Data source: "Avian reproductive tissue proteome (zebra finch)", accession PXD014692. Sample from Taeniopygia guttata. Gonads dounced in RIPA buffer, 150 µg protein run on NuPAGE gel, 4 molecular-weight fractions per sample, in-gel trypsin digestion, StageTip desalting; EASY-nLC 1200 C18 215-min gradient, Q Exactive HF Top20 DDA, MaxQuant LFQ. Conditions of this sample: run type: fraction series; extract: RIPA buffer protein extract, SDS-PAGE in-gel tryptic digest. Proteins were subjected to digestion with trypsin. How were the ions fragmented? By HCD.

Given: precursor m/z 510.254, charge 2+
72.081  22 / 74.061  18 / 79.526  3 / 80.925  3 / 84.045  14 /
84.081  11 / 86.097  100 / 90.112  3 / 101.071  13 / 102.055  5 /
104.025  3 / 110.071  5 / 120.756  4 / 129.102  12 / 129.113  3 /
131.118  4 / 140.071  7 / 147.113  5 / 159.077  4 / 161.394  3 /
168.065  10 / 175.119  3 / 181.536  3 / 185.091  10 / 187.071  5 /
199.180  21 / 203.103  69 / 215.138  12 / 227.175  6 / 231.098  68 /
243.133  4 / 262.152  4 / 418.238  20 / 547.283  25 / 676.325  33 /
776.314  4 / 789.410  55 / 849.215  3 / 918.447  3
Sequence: TELEEGVSR
Certainty: 0.99
Elemental formula: C41H70N12O18
Calculated mass: 1018.4931 Da
Intensity explained: 78%
Cleavages seen: 7 of 8
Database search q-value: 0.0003
Source protein: MICOS complex subunit (APOO, H0ZA96)
Location: 58-66
Annotated peaks:
86.097 imm. L/I
203.103 a2
231.098 b2
789.410 y7
676.325 y6
547.283 y5
72.081 imm. V
418.238 y4
74.061 a1
84.045 imm. E-H2O
215.138 internal-EL-CO
102.055 imm. E
187.071 internal-EG
262.152 y2
159.077 internal-EG-CO
243.133 internal-EL
175.119 y1
918.447 y8
129.113 imm. R